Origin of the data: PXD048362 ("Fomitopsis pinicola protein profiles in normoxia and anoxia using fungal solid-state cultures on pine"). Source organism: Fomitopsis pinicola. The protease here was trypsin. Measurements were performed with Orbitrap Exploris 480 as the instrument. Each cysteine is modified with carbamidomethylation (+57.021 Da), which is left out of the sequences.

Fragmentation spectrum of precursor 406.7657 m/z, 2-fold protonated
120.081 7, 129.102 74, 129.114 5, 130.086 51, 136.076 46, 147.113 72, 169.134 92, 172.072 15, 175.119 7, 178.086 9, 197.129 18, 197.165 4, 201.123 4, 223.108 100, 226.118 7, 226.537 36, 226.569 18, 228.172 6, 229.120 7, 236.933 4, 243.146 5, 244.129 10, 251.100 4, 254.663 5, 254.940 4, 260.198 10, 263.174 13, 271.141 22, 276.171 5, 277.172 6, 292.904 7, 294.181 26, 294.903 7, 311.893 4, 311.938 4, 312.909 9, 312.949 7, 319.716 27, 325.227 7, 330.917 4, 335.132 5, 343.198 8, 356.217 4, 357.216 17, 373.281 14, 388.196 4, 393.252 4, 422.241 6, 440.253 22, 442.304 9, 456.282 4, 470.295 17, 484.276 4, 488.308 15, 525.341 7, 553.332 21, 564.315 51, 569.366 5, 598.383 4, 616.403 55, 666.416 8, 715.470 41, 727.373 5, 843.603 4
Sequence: PVKDIIK [99%]
Modified residues: none; Elemental formula: C38H69N9O10; Intensity explained: 54%; Bonds covered: 6 of 6; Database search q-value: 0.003; Residues the ladder does not order: none
Identified fragments:
- 147.113: y1
- 260.198: y2
- 373.281: y3
- 488.308: y4
- 616.403: y5
- 715.470: y6
- 197.129: b2
- 325.227: b3
- 440.253: b4
- 553.332: b5
- 277.172: b5^2
- 666.416: b6
- 129.102: y1-18
- 130.086: y1-17
- 470.295: y4-18
- 422.241: b4-18
- 169.134: a2
- 525.341: a5
- 201.123: internal DI-28
- 228.172: internal VK
- 229.120: internal DI
- 244.129: internal KD
- 343.198: internal VKD
- 357.216: internal KDI
- 456.282: internal VKDI